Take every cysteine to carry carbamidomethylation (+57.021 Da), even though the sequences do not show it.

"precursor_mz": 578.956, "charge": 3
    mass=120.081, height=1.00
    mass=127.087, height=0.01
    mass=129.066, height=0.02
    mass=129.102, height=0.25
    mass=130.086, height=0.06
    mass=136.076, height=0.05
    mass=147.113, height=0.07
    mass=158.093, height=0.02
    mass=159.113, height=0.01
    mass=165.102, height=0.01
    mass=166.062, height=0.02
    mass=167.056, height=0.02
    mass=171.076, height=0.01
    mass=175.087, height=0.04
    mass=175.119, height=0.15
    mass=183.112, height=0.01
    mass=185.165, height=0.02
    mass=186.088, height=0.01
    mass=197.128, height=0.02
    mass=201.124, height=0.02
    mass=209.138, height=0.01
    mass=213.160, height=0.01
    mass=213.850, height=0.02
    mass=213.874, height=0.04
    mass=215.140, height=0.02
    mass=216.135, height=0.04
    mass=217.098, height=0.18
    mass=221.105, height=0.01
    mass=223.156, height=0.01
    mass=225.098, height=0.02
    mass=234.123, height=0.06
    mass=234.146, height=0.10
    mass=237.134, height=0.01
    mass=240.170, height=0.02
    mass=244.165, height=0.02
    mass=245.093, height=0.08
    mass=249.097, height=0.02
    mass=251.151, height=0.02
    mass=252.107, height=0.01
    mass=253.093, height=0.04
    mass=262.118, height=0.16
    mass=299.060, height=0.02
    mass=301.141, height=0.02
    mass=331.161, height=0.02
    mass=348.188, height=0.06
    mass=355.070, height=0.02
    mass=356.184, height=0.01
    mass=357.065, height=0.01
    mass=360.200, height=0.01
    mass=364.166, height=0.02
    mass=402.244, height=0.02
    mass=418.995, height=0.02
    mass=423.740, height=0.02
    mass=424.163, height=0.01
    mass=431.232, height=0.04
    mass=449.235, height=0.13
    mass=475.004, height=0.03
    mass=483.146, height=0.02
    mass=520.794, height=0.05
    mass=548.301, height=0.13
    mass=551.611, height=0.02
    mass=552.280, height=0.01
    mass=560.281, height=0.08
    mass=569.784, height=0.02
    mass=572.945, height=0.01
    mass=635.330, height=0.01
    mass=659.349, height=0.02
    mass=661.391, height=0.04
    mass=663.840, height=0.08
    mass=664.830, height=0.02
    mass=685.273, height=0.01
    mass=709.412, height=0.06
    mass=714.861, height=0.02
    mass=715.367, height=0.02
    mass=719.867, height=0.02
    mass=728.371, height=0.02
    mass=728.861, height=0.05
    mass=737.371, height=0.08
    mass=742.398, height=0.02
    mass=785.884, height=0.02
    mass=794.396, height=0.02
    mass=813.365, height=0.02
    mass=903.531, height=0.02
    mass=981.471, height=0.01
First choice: FNFGNDHNKIVTNSK
Probability correct: 0.99
Mods: none | Molecular formula: C76H115N23O24 | Bond coverage: 12 of 14 | Protein: Galectin (DPMN_087444, A0A9D4KST6) | Residues: 60-74 | Taxon: Dreissena polymorpha | Precursor neutral mass: 1733.846 Da | Order not fixed by the main ion series: N5-D6, N8-K9
Interpreted peaks: imm F 120.081, y1-H2O 129.102, y1-NH3 130.086, y1 147.113, int(VT-H2O) 183.112, int(IV-CO) 185.165, int(VT) 201.124, int(IV) 213.160, y2-H2O 216.135, int(DH-CO) 225.098, a2 234.123, y2 234.146, b2-NH3 245.093, int(HN) 252.107, int(DH) 253.093, b2 262.118, y3-NH3 331.161, y3 348.188, y4 449.235, y9^2+ 520.794, y5 548.301, precursor-H2O^3+ 572.945, y11^2+ 635.330, y6 661.391, y12^2+ 663.840, y13-H2O^2+ 728.371, y13-NH3^2+ 728.861, y13^2+ 737.371, y14^2+ 794.396, y8 903.531

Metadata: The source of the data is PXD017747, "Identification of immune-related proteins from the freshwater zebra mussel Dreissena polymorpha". Sample source (organism): Dreissena polymorpha. Protein digestion was performed with trypsin. Measurements were performed with Q Exactive HF as the instrument.